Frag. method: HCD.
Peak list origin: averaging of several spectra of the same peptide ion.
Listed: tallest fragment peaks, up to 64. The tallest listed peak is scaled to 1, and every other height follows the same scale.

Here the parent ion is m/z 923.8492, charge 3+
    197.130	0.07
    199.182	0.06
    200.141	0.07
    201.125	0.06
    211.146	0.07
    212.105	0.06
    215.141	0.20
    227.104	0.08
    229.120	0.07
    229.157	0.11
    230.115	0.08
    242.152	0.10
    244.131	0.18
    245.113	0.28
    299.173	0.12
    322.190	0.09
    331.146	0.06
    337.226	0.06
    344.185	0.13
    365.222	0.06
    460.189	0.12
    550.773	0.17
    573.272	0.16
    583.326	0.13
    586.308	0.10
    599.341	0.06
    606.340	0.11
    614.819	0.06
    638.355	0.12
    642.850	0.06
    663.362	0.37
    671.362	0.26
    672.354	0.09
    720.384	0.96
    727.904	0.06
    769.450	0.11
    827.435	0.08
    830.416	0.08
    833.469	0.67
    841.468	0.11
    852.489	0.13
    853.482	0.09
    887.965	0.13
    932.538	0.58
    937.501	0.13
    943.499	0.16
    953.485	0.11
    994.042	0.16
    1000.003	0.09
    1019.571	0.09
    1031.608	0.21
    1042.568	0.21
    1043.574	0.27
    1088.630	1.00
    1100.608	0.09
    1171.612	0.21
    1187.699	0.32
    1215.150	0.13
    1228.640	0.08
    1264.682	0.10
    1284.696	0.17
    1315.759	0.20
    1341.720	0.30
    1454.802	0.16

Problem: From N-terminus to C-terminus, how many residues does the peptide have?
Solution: The peptide has 26 residues.

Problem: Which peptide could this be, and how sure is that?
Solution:
1. MAQEIKELVELGIQVGVVIGGGNLFR 99%

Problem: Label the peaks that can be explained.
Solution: {"201.13": "int. VE-CO", "229.12": "int. VE", "242.15": "int. IQ", "299.17": "int. GIQ", "322.19": "y2", "331.15": "b3", "460.19": "b4", "573.27": "b5", "586.31": "b10++", "606.34": "y5", "642.85": "b11++", "663.36": "y6", "671.36": "b12++", "720.38": "y7", "727.90": "b13++", "830.42": "b7", "833.47": "y8", "841.47": "b15++", "932.54": "y9", "943.50": "b8", "1031.61": "y10", "1042.57": "b9", "1043.57": "b9 M+1", "1088.63": "y11", "1171.61": "b10", "1187.70": "y12", "1284.70": "b11", "1315.76": "y13", "1341.72": "b12", "1454.80": "b13"}